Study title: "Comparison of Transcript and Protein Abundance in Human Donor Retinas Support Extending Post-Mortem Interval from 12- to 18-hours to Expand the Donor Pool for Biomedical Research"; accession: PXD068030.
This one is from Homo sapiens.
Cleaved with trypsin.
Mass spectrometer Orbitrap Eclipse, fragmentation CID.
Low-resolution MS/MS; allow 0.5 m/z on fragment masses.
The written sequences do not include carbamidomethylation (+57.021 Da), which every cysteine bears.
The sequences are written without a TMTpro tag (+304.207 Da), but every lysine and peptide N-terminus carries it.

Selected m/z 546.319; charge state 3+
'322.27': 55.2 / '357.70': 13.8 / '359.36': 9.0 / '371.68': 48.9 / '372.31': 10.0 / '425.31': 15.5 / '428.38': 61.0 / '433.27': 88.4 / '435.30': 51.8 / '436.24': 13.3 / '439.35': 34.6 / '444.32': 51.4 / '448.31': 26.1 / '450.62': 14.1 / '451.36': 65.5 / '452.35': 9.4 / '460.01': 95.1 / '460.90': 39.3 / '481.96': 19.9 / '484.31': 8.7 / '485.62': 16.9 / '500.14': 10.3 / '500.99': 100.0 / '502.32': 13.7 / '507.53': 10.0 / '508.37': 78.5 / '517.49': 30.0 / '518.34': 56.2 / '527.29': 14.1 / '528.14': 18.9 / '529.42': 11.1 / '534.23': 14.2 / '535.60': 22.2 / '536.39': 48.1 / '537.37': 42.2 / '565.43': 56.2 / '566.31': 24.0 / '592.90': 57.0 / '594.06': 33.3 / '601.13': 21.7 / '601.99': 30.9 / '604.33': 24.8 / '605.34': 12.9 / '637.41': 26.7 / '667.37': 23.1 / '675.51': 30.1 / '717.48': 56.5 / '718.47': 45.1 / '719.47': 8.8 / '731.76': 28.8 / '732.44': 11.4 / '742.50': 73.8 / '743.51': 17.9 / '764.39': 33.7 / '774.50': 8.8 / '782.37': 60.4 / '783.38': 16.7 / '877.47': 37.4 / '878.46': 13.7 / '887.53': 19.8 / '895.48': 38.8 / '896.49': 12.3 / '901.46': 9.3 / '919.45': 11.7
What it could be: {"QLPVLDTMFLR": 0.99}
PTMs: only the fixed ones
Molecular formula: C69[13C]7H126N16[15N]2O19S
Theoretical neutral mass: 1635.9343 Da
Bond coverage: 7 of 10
Protein: Soluble lamin-associated protein of 75 kDa (FAM169A, Q9Y6X4)
Species: Homo sapiens
Cleavage: one end was not made by the enzyme
Order taken from the database: L2-V4, L10-R11
Fragment ions:
b1: 433.27
b4: 742.50
b5^2: 428.38
y6: 782.37
a2: 518.34
y3: 435.30
b7^2: 536.39
y7: 895.48
b8^2: 601.99
b9^2: 675.51
y7^2: 448.31
y4: 566.31
y5: 667.37
b4 iso1: 743.51
y6 iso1: 783.38
b7-18^2: 527.29
y3 iso1: 436.24
y7 iso1: 896.49